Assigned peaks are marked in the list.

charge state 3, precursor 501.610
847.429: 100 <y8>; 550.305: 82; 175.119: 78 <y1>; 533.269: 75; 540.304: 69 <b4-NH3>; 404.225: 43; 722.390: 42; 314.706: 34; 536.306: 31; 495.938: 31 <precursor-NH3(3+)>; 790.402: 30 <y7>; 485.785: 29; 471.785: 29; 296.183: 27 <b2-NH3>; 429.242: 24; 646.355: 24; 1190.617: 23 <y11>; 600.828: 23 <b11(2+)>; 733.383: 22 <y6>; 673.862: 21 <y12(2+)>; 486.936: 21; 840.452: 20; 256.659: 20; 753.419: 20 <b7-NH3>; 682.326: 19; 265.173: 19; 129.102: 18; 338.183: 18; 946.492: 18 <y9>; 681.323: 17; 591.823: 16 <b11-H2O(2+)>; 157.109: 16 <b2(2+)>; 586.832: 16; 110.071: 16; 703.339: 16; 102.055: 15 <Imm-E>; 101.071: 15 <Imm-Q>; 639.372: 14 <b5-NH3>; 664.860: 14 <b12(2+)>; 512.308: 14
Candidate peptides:
1. RRPFVGGTLESQR (99%)
Modifications: none; Formula: C64H107N23O19; Theoretical neutral mass: 1501.8114 Da; Intensity explained: 47%; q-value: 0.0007; Observed mass: 1501.808 Da; Order not shown by the fragments: P3-F4, T8-S11

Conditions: Proteomic analysis of the trypanosomatid Blastocrithidia nonstop (strain p57), which uses an unusual genetic code, was carried out to confirm that in-frame stop codons are translated. there are no comparison groups. Sample details: organism: Blastocrithidia nonstop; strain: p57; material: cells; extract: tryptic peptides (FASP). The protease here was trypsin. Measured on LTQ Orbitrap Elite (HCD).